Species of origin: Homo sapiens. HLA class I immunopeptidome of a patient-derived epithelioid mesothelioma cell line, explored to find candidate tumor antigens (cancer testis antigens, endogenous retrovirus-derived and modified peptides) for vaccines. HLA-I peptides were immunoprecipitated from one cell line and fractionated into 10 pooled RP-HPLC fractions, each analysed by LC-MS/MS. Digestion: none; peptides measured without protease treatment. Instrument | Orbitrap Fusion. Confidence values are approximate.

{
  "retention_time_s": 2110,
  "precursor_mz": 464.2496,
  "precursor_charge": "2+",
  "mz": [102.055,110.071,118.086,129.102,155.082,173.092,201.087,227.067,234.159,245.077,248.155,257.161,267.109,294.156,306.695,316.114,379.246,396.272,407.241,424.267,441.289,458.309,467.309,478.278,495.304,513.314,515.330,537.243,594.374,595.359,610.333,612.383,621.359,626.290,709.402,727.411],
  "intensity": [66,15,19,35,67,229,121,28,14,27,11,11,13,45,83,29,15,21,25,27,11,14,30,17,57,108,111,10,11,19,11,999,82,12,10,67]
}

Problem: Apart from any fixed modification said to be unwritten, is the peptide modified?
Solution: Negative.

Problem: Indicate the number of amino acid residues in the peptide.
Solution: Number of residues: 9.

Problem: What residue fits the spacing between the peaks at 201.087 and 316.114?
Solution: Here the gap is 115.027, a match for aspartate (D) with its residue mass of 115.027.

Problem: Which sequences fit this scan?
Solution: AEDPGRLAV
Estimated confidence: firm

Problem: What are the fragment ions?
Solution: 118.09 [y1], 458.31 [y4], 515.33 [y5], 612.38 [y6], 306.70 [y6++], 727.41 [y7], 201.09 [b2], 316.11 [b3], 626.29 [b6], 595.36 [y6-NH3], 709.40 [y7-H2O], 173.09 [a2], 155.08 [int(PG)], 227.07 [int(ED-H2O)], 245.08 [int(ED)], 424.27 [int(PGRL)], 495.30 [int(PGRLA)], 102.06 [imm(E)]

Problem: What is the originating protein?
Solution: Hyaluronan synthase 1 (HAS1, Q92839), residues 188 to 196.

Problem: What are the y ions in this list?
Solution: y1, y4, y5, y6 and y7.

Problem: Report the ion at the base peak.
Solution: Ion: y6. m/z: 612.383. Corresponds to the last 6 residues (PGRLAV), charge 1+.

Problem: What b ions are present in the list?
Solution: b2, b3 and b6.